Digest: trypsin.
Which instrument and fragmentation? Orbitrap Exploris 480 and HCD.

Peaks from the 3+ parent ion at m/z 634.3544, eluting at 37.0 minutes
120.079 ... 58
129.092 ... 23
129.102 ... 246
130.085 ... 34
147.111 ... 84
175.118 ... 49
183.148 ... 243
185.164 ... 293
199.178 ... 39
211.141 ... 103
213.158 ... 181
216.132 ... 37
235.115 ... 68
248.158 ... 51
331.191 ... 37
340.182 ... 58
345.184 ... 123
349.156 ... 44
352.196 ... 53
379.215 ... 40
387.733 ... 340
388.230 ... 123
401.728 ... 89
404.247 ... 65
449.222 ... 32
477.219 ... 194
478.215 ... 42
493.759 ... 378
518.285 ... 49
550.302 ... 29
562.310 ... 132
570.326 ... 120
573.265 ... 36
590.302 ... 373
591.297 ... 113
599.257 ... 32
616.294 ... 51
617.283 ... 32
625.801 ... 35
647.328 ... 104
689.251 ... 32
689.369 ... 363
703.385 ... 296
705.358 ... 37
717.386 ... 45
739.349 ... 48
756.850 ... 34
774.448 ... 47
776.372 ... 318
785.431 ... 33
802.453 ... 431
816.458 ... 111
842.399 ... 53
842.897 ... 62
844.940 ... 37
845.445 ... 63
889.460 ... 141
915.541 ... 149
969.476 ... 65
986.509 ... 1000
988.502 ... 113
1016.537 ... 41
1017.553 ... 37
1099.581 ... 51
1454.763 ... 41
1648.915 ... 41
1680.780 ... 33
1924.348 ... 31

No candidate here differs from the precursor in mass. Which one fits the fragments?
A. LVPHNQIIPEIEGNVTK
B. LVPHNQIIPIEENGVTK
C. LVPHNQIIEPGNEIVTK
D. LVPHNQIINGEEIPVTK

Answer: B

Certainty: 99%
Ion assignments: y1-H2O (129.102), y1-NH3 (130.085), y1 (147.111), internal IP-CO (183.148), a2 (185.164), internal IP (211.141), b2 (213.158), internal PH (235.115), y2 (248.158), internal PIE (340.182), b6++ (345.184), internal PHN (349.156), b7++ (401.728), y4 (404.247), internal PHNQ (477.219), y9++ (493.759), y5 (518.285), y10++ (550.302), internal PHNQI (590.302), y6 (647.328), b6 (689.369), internal PHNQII (703.385), y7 (776.372), b7-NH3 (785.431), b7 (802.453), y15++ (844.940), y15++ iso1 (845.445), y8 (889.460), b8 (915.541), y9-NH3 (969.476), y9 (986.509), y10 (1099.581), y13 (1454.763)